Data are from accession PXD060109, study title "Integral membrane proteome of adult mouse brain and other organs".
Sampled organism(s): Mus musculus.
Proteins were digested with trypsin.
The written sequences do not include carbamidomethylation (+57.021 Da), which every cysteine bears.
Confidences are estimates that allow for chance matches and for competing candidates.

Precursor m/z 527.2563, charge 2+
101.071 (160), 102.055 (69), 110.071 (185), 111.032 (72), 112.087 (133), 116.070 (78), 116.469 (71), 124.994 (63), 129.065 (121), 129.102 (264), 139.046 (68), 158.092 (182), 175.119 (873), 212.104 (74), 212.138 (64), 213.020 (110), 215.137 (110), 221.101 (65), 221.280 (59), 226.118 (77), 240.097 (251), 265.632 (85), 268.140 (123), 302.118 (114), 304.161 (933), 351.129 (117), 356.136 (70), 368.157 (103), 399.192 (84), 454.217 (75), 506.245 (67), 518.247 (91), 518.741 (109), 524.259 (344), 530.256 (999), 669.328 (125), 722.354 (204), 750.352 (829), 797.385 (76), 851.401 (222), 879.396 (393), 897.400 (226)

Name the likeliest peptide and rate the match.
[Gln->pyro-Glu]-QQQRPEER - very high

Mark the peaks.
101.071 Q immonium | 102.055 E immonium | 112.087 R-NH3 immonium | 158.092 y1-NH3+ | 175.119 y1+ | 212.104 a2+ | 240.097 b2+ | 265.632 y4++ | 304.161 y2+ | 351.129 b3-NH3+ | 368.157 b3+ | 506.245 b4-H2O+ | 518.247 prec-H2O++ | 518.741 prec-NH3++ | 524.259 b4+ | 530.256 y4+ | 669.328 y5-NH3+ | 722.354 a6+ | 750.352 b6+ | 797.385 y6-NH3+ | 851.401 a7+ | 879.396 b7+

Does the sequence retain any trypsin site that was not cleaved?
There are none.

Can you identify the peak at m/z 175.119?
m/z 175.119 = y1+; the last residue (R), charge 1+.

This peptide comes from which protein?
Leukocyte-associated immunoglobulin-like receptor 1 (Lair1, Q8BG84), residues 180 to 187.